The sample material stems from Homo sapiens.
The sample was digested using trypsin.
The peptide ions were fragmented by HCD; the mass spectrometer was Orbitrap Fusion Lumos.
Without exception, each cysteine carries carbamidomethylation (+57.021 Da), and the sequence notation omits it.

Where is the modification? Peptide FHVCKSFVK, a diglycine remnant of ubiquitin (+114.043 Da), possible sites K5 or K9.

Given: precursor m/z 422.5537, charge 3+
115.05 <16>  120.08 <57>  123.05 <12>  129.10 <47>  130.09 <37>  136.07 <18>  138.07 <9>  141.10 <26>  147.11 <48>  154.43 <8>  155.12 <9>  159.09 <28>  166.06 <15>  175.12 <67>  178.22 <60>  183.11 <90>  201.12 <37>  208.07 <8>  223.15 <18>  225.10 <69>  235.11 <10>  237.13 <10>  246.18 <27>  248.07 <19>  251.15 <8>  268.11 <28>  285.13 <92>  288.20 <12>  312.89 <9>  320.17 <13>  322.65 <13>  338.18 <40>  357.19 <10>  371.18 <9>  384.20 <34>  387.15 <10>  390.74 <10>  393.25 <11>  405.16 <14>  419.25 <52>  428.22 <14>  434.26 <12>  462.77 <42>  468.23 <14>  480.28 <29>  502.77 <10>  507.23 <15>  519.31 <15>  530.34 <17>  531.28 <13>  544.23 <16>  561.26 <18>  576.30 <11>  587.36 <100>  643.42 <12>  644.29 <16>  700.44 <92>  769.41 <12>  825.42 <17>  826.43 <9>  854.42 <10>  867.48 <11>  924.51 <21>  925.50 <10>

The modification resides on K5; written in full, FHVCK[+114.0429]SFVK. The evidence from y1 at 147.11, y2 at 246.18 and y4 at 480.28 fits K5 and not K9.

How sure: 99%
Peak assignments:
| m/z | ion |
|---|---|
| 120.08 | imm(F) |
| 129.10 | y1-H2O |
| 130.09 | y1-NH3 |
| 147.11 | y1 |
| 246.18 | y2 |
| 285.13 | b2 |
| 384.20 | b3 |
| 393.25 | y3 |
| 480.28 | y4 |
| 544.23 | b4 |